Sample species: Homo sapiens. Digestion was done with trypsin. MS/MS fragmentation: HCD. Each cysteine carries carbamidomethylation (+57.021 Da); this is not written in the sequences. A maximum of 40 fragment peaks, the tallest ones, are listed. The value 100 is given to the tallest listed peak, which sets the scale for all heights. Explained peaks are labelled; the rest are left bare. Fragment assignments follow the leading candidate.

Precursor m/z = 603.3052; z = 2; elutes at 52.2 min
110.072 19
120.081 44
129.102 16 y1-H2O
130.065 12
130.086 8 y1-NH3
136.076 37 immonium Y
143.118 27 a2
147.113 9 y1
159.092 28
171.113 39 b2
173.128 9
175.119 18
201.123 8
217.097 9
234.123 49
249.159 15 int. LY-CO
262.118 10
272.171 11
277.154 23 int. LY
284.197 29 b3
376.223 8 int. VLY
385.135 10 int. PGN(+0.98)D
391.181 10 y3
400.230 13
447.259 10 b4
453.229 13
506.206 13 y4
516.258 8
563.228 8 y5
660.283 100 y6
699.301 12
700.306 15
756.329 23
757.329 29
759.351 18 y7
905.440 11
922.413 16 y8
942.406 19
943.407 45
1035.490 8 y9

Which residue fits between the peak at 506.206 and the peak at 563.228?
The gap amounts to 57.022; the matching residue is glycine (G) at residue mass 57.021.

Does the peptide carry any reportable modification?
Reportable modification: yes; deamidation on N8.

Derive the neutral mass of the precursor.
1204.596 Da, which is the difference m/z − 1.00728 multiplied by 2.

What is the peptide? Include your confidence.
{"AVLYVPGN(+0.98)DEK": 0.99}